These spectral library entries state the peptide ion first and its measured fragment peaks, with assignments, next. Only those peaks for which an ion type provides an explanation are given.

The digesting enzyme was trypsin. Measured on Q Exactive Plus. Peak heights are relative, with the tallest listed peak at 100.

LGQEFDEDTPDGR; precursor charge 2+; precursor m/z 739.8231
BEGIN PEAKS
1051.431  100% y9+
904.362  81% y8+
232.140  69% y2+
545.268  63% y5+
444.220  63% y4+
1180.473  58% y10+
789.337  46% y7+
299.171  42% b3+
660.294  37% y6+
645.764  26% y11-H2O++
186.087  23% internal-GQ
428.214  23% b4+
315.129  21% internal-GQE
171.113  17% b2+
1365.553  16% y12+
258.109  16% internal-QE
120.081  10% F immonium
731.310  9% precursor-NH3++
271.176  8% a3+
771.328  7% y7-H2O+
400.219  7% a4+
347.167  6% y3+
230.113  6% internal-QE-CO
575.283  5% b5+
547.288  5% a5+
427.192  5% y4-NH3+
462.198  5% internal-GQEF
240.098  5% internal-QE-H2O
175.119  5% y1+
642.283  5% y6-H2O+
411.191  5% b4-NH3+
245.077  4% internal-DE
410.204  4% b4-H2O+
143.118  4% a2+
674.763  3% y12-NH3++
392.146  3% internal-EFD
730.815  3% precursor-H2O++
674.281  3% y12-H2O++
1291.497  3% y11-NH3+
886.352  2% y8-H2O+
405.177  2% internal-QEF
263.103  2% internal-FD
654.772  2% y11++
END PEAKS
Assignment confidence: almost certain

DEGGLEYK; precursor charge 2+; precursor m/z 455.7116
BEGIN PEAKS
217.082  100% a2+
666.345  77% y6+
86.097  66% L/I immonium
310.176  42% y2+
143.118  37% internal-GL-CO
245.076  36% b2+
147.113  27% y1+
88.040  26% a1+
129.102  23% y1-H2O+
136.076  22% Y immonium
102.055  17% E immonium
84.045  14% E-H2O immonium
84.081  14% K-NH3 immonium
130.086  14% y1-NH3+
171.113  14% internal-GL
439.220  12% y3+
421.207  11% y3-H2O+
609.324  11% y5+
357.175  10% internal-EGGL
228.134  9% internal-GGL
552.302  5% y4+
292.165  4% y2-H2O+
END PEAKS
Assignment confidence: almost certain